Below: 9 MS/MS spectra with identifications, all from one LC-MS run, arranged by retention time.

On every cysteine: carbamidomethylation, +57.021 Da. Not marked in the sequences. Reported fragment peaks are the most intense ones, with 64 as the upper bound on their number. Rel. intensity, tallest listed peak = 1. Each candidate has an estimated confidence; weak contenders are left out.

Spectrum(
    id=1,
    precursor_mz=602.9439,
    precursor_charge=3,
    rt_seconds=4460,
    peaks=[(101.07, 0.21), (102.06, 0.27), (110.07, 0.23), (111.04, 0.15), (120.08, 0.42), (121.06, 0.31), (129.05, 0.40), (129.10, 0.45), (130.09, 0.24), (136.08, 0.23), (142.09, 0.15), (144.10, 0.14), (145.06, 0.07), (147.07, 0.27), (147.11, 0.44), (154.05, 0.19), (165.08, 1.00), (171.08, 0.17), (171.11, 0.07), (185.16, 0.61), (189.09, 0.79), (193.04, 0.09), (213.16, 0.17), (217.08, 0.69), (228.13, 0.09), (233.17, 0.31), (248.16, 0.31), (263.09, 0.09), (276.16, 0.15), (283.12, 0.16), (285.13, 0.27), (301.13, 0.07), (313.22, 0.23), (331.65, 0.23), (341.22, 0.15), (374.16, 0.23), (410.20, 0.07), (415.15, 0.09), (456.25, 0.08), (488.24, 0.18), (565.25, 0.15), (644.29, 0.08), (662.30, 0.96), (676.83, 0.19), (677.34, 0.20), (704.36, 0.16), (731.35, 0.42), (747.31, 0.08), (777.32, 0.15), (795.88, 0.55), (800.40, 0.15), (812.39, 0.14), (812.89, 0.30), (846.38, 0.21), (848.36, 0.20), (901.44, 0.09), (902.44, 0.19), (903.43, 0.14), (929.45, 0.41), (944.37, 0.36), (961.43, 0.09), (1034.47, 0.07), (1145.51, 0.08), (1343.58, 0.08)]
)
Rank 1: SEEMNRVLADPSDDTK (prob. 0.99)
Chemical formula: C72H119N21O31S; Bond coverage: 10 of 15; Protein: Plectin (PLEC, Q15149); Location: 3632-3647; Protein's organism: Homo sapiens
Annotated peaks: [(662.30, "y6"), (189.09, "a2"), (217.08, "b2"), (795.88, "y14^2"), (129.10, "y1-H2O"), (147.11, "y1"), (731.35, "y13^2"), (248.16, "y2"), (102.06, "imm(E)"), (130.09, "y1-NH3"), (374.16, "b6^2"), (331.65, "y6^2"), (846.38, "b7"), (848.36, "y8"), (777.32, "y7"), (565.25, "y5"), (961.43, "y9"), (415.15, "internal-DPSD"), (1145.51, "b10"), (644.29, "y6-H2O"), (747.31, "b6")]

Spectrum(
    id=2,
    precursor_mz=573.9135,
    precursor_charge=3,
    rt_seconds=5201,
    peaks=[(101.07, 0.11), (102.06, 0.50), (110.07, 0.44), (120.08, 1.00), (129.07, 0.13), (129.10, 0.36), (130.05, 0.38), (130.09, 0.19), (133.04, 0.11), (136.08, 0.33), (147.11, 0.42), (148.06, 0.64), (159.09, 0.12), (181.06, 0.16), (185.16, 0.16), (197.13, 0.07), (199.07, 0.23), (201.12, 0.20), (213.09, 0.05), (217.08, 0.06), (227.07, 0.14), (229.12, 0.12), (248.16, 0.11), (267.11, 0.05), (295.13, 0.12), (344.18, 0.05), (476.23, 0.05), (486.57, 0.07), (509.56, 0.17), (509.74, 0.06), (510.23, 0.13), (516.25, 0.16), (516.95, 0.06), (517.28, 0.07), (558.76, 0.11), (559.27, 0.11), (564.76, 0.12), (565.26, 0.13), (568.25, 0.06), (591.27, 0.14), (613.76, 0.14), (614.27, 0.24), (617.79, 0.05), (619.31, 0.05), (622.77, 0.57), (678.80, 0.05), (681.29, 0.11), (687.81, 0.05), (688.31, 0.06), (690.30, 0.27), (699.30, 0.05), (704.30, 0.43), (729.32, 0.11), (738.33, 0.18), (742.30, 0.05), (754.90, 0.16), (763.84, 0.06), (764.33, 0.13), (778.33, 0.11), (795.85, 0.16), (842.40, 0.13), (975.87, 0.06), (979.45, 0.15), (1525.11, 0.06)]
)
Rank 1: EDTEEHHLRDYFE (prob. 0.99)
Chemical formula: C74H102N20O28; Bond coverage: 9 of 12
Annotated peaks: [(120.08, "imm(F)"), (148.06, "y1"), (622.77, "b10-H2O^2"), (102.06, "a1"), (110.07, "imm(H)"), (704.30, "b11-H2O^2"), (130.05, "y1-H2O"), (136.08, "imm(Y)"), (738.33, "y11^2"), (795.85, "y12^2"), (979.45, "y7"), (227.07, "b2-H2O"), (565.26, "b9-H2O^2"), (842.40, "y6"), (295.13, "y2"), (559.27, "y8^2 isotope"), (778.33, "b12-NH3^2"), (729.32, "y5"), (558.76, "y8^2"), (217.08, "a2"), (688.31, "y10^2 isotope"), (678.80, "y10-H2O^2"), (267.11, "internal-EH"), (687.81, "y10^2")]

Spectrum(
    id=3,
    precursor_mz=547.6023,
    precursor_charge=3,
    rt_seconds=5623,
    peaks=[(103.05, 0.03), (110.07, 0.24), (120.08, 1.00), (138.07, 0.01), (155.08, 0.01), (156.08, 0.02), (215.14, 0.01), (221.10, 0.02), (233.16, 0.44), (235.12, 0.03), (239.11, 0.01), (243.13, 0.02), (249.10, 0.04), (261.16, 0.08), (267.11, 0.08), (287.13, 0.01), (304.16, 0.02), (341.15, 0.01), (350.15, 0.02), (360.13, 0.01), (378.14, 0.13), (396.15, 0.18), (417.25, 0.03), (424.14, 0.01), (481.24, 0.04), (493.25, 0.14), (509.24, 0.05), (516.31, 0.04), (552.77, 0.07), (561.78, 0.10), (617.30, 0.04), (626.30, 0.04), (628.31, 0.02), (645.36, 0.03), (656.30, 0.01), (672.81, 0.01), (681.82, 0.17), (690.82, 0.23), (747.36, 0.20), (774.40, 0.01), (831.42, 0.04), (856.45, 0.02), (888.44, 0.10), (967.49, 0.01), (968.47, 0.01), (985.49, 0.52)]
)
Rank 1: FLEEHPGGEEVLRE (prob. 0.99)
Chemical formula: C72H109N19O25; Bond coverage: 11 of 13; Protein: Cytochrome b5 (CYB5A, P00167); Location: 40-53; Protein's organism: Homo sapiens
Annotated peaks: [(120.08, "imm(F)"), (985.49, "y9"), (233.16, "a2"), (110.07, "imm(H)"), (690.82, "y12^2"), (396.15, "internal-EEH"), (681.82, "y12-H2O^2"), (493.25, "y9^2"), (378.14, "internal-EEH-H2O"), (561.78, "y10^2"), (888.44, "y8"), (261.16, "b2"), (267.11, "internal-EH"), (552.77, "y10-H2O^2"), (509.24, "internal-LEEH"), (626.30, "y11^2"), (516.31, "y4"), (831.42, "y7"), (617.30, "y11-H2O^2"), (249.10, "internal-EH-H2O"), (645.36, "y5"), (417.25, "y3"), (235.12, "internal-HP"), (304.16, "y2"), (243.13, "internal-LE"), (628.31, "a5"), (155.08, "internal-PG"), (968.47, "y9-NH3"), (656.30, "b5"), (239.11, "internal-EH-CO"), (287.13, "y2-NH3"), (215.14, "internal-LE-CO"), (341.15, "internal-PGGE"), (967.49, "y9-H2O"), (774.40, "y6")]

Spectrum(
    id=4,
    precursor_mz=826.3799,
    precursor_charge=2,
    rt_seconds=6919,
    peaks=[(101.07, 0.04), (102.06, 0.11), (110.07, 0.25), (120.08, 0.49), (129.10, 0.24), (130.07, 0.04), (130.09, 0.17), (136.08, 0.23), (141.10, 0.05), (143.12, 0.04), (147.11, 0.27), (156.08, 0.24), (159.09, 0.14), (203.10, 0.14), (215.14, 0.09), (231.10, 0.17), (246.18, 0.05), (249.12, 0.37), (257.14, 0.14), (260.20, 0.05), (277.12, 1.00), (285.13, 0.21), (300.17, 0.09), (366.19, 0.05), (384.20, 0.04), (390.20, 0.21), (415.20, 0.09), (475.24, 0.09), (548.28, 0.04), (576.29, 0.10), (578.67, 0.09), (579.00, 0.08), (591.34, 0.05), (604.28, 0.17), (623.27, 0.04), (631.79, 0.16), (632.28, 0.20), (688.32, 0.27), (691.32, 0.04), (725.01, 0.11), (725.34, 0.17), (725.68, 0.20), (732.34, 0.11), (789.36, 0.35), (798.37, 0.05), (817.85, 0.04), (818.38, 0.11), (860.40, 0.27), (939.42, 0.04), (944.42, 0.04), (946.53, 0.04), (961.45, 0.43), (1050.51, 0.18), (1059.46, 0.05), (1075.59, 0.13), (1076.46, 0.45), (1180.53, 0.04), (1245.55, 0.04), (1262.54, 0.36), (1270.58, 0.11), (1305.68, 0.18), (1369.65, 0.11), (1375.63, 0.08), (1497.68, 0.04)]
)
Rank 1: FEIWDTAGQERYH (prob. 0.99)
Chemical formula: C75H102N20O23; Bond coverage: 10 of 12
Annotated peaks: [(277.12, "b2"), (120.08, "imm(F)"), (1076.46, "y9"), (961.45, "y8"), (249.12, "a2"), (1262.54, "y10"), (789.36, "y6"), (688.32, "y11^2"), (860.40, "y7"), (110.07, "imm(H)"), (156.08, "y1"), (136.08, "imm(Y)"), (390.20, "b3"), (604.28, "y4"), (631.79, "y10^2"), (159.09, "imm(W)"), (732.34, "y5"), (102.06, "imm(E)"), (576.29, "b4"), (300.17, "internal-IW"), (475.24, "y3"), (415.20, "internal-IWD"), (1375.63, "y11"), (1059.46, "y9-NH3"), (623.27, "y10-NH3^2"), (101.07, "imm(Q)"), (944.42, "y8-NH3"), (817.85, "parent-NH3^2")]

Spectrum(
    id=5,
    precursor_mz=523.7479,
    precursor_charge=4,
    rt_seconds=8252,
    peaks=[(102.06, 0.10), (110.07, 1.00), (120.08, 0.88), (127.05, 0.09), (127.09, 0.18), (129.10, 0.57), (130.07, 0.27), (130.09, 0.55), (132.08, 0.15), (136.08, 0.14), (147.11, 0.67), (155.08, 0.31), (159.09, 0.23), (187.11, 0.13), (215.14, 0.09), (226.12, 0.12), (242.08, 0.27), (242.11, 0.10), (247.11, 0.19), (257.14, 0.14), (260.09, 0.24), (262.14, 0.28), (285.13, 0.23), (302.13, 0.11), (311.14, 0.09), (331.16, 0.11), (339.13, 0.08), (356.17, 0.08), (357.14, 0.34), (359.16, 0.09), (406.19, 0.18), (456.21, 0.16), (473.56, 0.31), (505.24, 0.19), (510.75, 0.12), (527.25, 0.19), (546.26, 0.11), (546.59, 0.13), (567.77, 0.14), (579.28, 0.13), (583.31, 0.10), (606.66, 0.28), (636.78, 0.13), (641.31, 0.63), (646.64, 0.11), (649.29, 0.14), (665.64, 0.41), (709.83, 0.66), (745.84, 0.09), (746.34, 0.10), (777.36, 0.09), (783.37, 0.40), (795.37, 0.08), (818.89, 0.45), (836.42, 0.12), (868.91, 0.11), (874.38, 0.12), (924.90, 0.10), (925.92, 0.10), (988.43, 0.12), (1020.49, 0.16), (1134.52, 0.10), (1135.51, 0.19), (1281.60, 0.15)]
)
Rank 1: PGSDVAFHFNPRFDGWDK (prob. 0.99)
Chemical formula: C97H130N26O27; Bond coverage: 13 of 17; Protein: Galectin-4 (LGALS4, P56470); Location: 56-73; Protein's organism: Homo sapiens
Annotated peaks: [(110.07, "imm(H)"), (120.08, "imm(F)"), (147.11, "y1"), (709.83, "y11^2"), (641.31, "y10^2"), (129.10, "y1-H2O"), (130.09, "y1-NH3"), (818.89, "y13^2"), (665.64, "y17^3"), (783.37, "y12^2"), (357.14, "b4"), (155.08, "b2"), (473.56, "y11^3"), (262.14, "y2"), (242.08, "internal-GSD-H2O"), (260.09, "internal-GSD"), (285.13, "internal-FH"), (159.09, "imm(W)"), (505.24, "y4"), (527.25, "b6"), (406.19, "b8^2"), (127.09, "a2"), (1020.49, "y8"), (456.21, "b5"), (1281.60, "y10"), (649.29, "b17^3"), (257.14, "internal-FH-CO"), (567.77, "y9^2"), (579.28, "y14^3"), (510.75, "y8^2"), (546.26, "y13^3"), (646.64, "y16^3"), (302.13, "internal-SDV"), (242.11, "b3"), (359.16, "internal-GSDV"), (356.17, "internal-AFH"), (339.13, "b4-H2O")]

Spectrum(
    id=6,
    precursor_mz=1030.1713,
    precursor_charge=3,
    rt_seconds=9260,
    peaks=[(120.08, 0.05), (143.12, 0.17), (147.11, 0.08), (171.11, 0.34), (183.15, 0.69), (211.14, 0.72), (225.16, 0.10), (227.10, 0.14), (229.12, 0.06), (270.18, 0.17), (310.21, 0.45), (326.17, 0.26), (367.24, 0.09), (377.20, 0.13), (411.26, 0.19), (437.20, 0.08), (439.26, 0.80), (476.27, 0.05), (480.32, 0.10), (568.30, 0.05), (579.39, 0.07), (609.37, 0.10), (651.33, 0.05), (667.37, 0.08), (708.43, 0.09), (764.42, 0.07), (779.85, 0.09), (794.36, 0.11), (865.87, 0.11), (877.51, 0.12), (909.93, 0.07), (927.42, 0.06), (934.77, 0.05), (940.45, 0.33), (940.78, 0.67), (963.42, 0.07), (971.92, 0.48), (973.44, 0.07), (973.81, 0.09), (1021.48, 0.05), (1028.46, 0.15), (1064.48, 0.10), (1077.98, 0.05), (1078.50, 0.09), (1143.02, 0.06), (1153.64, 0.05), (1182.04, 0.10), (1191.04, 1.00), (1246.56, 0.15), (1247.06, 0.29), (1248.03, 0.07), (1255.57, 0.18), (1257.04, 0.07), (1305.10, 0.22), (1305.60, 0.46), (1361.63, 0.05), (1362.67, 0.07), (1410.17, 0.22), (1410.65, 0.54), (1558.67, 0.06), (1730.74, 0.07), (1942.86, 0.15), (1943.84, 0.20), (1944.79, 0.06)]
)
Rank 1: GLVPIVEPEVIPDGDHDLEHCQYVTEK (prob. 0.99)
Chemical formula: C136H210N34O46S; Bond coverage: 16 of 26; Protein: Fructose-bisphosphate aldolase B (ALDOB, P05062); Location: 182-208; Protein's organism: Homo sapiens
Annotated peaks: [(1191.04, "y20^2"), (439.26, "internal-PIVE"), (211.14, "internal-PI"), (183.15, "internal-PI-CO"), (971.92, "y16^2"), (1305.60, "y22^2 isotope"), (310.21, "internal-LVP"), (171.11, "b2"), (1247.06, "y21-NH3^2"), (326.17, "internal-VEP"), (1410.17, "y24^2"), (1305.10, "y22^2"), (1255.57, "y21^2"), (143.12, "a2"), (270.18, "b3"), (1028.46, "y17^2"), (1942.86, "y16"), (1246.56, "y21-H2O^2"), (227.10, "internal-EP"), (377.20, "y3"), (865.87, "y14^2"), (1182.04, "y20-H2O^2"), (1064.48, "y8"), (480.32, "b5"), (779.85, "y12^2"), (367.24, "b4"), (708.43, "b7"), (147.11, "y1"), (1730.74, "y14"), (963.42, "y16-NH3^2"), (579.39, "b6"), (927.42, "y7"), (229.12, "internal-VE"), (1558.67, "y12"), (1077.98, "y18^2"), (476.27, "y4"), (651.33, "internal-PEVIPD"), (1361.63, "y23^2")]

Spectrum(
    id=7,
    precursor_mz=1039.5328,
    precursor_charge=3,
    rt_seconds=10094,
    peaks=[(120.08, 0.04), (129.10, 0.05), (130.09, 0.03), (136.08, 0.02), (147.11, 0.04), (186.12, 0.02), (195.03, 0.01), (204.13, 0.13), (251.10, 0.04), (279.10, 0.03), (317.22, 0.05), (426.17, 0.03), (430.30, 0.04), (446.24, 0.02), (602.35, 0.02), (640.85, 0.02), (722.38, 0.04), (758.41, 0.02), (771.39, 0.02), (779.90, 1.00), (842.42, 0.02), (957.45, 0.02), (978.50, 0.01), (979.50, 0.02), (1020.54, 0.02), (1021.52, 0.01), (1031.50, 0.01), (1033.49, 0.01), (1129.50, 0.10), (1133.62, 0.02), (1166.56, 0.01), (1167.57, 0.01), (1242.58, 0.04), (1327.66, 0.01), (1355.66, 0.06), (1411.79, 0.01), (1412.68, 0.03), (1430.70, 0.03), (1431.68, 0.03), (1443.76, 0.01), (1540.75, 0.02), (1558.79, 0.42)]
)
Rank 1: (carb)-LPEYGGTKVVLDDKDYFLFRDGDILGK (prob. 0.90)
Chemical formula: C143H218N34O44; Bond coverage: 11 of 26; Protein: 10 kDa heat shock protein, mitochondrial (HSPE1, P61604); Location: 73-99; Protein's organism: Homo sapiens
Annotated peaks: [(779.90, "b14^2"), (1558.79, "b14"), (204.13, "y2"), (129.10, "a1"), (317.22, "y3"), (120.08, "imm(F)"), (147.11, "y1"), (722.38, "y12^2"), (251.10, "internal-DY-CO"), (430.30, "y4"), (279.10, "internal-DY"), (1430.70, "b13"), (426.17, "internal-DYF"), (130.09, "y1-NH3"), (1412.68, "b13-H2O"), (186.12, "y2-H2O"), (640.85, "y11^2"), (136.08, "imm(Y)"), (602.35, "y6"), (1133.62, "y10"), (771.39, "b14-NH3^2"), (1020.54, "y9"), (1443.76, "y12")]

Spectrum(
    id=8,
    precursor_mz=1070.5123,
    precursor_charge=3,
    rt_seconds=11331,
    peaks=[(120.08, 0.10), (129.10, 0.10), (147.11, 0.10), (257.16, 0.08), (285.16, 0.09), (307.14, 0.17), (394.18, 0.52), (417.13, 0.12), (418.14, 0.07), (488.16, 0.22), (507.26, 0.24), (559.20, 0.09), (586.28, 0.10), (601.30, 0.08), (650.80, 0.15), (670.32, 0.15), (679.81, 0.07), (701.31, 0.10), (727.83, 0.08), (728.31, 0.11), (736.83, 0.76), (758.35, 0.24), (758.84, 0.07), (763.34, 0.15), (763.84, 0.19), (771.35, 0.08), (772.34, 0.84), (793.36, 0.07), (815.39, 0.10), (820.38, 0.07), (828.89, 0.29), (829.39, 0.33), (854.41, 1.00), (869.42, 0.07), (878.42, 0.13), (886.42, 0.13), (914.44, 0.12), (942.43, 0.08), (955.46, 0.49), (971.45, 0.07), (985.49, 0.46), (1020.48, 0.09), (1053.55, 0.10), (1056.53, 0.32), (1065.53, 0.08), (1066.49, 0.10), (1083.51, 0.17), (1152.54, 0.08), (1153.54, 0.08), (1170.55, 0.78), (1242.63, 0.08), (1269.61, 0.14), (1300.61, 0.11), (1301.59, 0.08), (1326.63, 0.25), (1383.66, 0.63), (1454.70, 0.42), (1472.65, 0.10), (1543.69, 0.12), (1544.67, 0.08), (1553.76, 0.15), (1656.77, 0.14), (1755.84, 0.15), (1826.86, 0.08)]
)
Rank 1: AACDIARQVADEGDALVAGGVSQTPSYLSCK (prob. 0.99)
Chemical formula: C133H217N39O49S2; Bond coverage: 23 of 30; Protein: Betaine--homocysteine S-methyltransferase 1 (BHMT, Q93088); Location: 102-132; Protein's organism: Homo sapiens
Annotated peaks: [(854.41, "y7"), (772.34, "b15^2"), (1170.55, "y10"), (736.83, "b14^2"), (1383.66, "y13"), (394.18, "y3"), (955.46, "y8"), (985.49, "b9"), (1454.70, "y14"), (829.39, "b16^2 isotope"), (1056.53, "b10"), (828.89, "b16^2"), (1326.63, "y12"), (507.26, "y4"), (758.35, "b7"), (763.84, "b15-H2O^2 isotope"), (1083.51, "y9"), (307.14, "y2"), (1553.76, "y15"), (670.32, "y5"), (763.34, "b15-H2O^2"), (650.80, "b12^2"), (1755.84, "b17"), (1656.77, "b16"), (1269.61, "y11"), (878.42, "b17^2"), (886.42, "b8"), (1543.69, "b15"), (417.13, "internal-DEGD"), (1300.61, "b12"), (728.31, "b14-NH3^2"), (147.11, "y1"), (129.10, "y1-H2O"), (1472.65, "b14"), (1066.49, "y9-NH3"), (586.28, "b11^2"), (285.16, "internal-VAGG"), (1153.54, "b11-H2O"), (1826.86, "b18"), (727.83, "b14-H2O^2"), (1152.54, "y10-H2O"), (418.14, "b4"), (869.42, "b17-H2O^2"), (820.38, "b16-NH3^2")]

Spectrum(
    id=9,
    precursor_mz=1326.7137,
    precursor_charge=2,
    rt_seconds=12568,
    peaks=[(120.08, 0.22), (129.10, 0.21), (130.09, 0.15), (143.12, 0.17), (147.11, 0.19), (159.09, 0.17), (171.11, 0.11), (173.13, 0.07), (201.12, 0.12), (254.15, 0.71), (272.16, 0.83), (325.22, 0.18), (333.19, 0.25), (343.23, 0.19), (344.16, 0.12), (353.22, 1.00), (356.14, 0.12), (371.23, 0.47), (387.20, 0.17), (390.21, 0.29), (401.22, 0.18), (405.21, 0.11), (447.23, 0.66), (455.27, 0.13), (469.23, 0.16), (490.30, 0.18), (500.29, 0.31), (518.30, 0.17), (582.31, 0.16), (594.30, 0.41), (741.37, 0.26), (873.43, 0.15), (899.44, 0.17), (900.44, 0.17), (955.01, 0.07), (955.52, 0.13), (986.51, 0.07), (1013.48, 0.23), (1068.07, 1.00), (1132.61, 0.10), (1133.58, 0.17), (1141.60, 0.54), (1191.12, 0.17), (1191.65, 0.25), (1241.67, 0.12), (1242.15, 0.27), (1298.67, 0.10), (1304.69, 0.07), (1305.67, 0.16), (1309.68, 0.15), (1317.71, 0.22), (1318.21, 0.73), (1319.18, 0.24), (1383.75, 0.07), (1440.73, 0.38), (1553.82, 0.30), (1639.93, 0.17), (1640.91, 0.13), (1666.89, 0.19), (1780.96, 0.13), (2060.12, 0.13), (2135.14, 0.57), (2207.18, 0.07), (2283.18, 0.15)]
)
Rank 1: (carb)-LTIFPEELIIGRTINGTFFGGWK (prob. 0.99)
Chemical formula: C126H190N30O33; Bond coverage: 15 of 22; Protein: All-trans-retinol dehydrogenase [NAD(+)] ADH4 (ADH4, P08319); Location: 307-329; Protein's organism: Homo sapiens
Annotated peaks: [(353.22, "b3-H2O"), (1068.07, "y19^2"), (1318.21, "parent-NH3^2"), (447.23, "y4"), (2135.14, "y19"), (1141.60, "y20^2"), (371.23, "b3"), (594.30, "y5"), (1440.73, "y13"), (500.29, "b4-H2O"), (1553.82, "y14"), (390.21, "y3"), (741.37, "y6"), (333.19, "y2"), (1013.48, "y9"), (120.08, "imm(F)"), (1317.71, "parent-H2O^2"), (129.10, "a1"), (147.11, "y1"), (1666.89, "y15"), (343.23, "a3"), (490.30, "a4"), (143.12, "internal-IG-CO"), (900.44, "y8 isotope"), (1639.93, "b14"), (159.09, "imm(W)"), (899.44, "y8"), (518.30, "b4"), (582.31, "internal-PEELI"), (469.23, "internal-PEEL"), (130.09, "y1-NH3"), (873.43, "b7"), (955.52, "y17^2 isotope"), (356.14, "internal-PEE"), (171.11, "internal-IG"), (1132.61, "y20-H2O^2"), (955.01, "y17^2"), (986.51, "b8")]

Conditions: Sample: Homo sapiens. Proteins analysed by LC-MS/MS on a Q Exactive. Sample conditions: method: Q Exactive, LC-MS/MS. Fragmentation mode: HCD.